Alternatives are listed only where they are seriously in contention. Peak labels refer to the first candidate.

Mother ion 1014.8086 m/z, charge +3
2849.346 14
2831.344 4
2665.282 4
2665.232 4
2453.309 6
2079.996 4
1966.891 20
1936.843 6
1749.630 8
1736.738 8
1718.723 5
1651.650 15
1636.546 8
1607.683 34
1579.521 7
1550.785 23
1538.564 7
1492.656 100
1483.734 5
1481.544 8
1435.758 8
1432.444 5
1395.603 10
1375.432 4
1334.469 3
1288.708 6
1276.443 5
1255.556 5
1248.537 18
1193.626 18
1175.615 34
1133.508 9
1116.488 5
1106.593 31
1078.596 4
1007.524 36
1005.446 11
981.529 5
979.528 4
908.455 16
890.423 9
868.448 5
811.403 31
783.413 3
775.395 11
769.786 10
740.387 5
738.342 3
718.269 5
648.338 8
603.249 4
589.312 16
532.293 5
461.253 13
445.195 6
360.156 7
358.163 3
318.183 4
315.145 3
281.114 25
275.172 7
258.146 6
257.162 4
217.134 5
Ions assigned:
257.162,y2-H2O
258.146,y2-NH3
275.172,y2
315.145,internal WQ
358.163,internal IED
360.156,internal DPF
445.195,internal SIED
461.253,y3
532.293,y4
589.312,y5
648.338,b5
718.269,internal PFDQDD
775.395,y6
783.413,a6
811.403,b6
890.423,y7
908.455,b7
979.528,a8
1005.446,y8
1007.524,b8
1078.596,a9
1106.593,b9
1116.488,y9-NH3
1133.508,y9
1175.615,b10-H2O
1193.626,b10
1248.537,y10
1288.708,b11-H2O
1395.603,y11
1435.758,b12
1492.656,y12
1550.785,b13
1607.683,y13
1718.723,y14-H2O
1736.738,y14
1936.843,y16
ID: (+57.02)-SFIKDYPVVSIEDPFDQDDWGAWQK (confidence 50%); SFIK(+57.02)DYPVVSIEDPFDQDDWGAWQK (confidence 20%); anything else (confidence 30%)
These differ only in where the modification sits.
Measured neutral mass: 3041.404 Da

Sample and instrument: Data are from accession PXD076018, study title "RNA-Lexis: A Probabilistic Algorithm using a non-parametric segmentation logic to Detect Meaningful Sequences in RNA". The biological material was derived from Homo sapiens. The enzyme used for digestion was trypsin. Which instrument? Orbitrap Exploris 480. Processing: isotope clusters collapsed and converted to charge 1; other peaks left as measured.